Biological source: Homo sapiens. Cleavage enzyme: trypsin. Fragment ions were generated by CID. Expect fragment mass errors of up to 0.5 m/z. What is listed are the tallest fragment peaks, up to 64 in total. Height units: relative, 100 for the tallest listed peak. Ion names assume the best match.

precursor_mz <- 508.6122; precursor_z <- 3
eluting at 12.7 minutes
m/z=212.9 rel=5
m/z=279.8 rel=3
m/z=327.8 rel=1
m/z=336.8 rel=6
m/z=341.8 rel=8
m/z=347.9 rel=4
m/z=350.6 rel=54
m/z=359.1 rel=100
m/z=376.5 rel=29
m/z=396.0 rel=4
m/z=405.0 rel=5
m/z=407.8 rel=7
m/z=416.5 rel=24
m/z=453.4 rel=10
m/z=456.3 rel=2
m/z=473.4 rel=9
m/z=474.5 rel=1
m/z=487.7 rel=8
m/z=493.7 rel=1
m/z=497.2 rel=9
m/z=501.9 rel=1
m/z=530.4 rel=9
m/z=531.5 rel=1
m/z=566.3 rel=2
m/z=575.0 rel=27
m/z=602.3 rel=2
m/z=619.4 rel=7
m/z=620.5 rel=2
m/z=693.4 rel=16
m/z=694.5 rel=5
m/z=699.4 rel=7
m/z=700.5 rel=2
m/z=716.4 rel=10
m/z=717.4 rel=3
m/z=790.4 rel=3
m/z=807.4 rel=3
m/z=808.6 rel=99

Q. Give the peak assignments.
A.
- 376.5: y1
- 716.4: y4
- 359.1: y4++
- 416.5: y5++
- 473.4: b3
- 530.4: b4
- 693.4: b5
- 808.6: b6
- 405.0: b6++
- 453.4: b7++
- 575.0: b9++
- 602.3: y3-NH3
- 699.4: y4-NH3
- 790.4: b6-H2O
- 396.0: b6-H2O++
- 474.5: b3 isotope
- 531.5: b4 isotope
- 694.5: b5 isotope
- 700.5: y4-NH3 isotope
- 717.4: y4 isotope

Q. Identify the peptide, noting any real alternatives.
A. [+229.1629]-GSVGYDPNEK[+229.1629]
ID confidence: very strong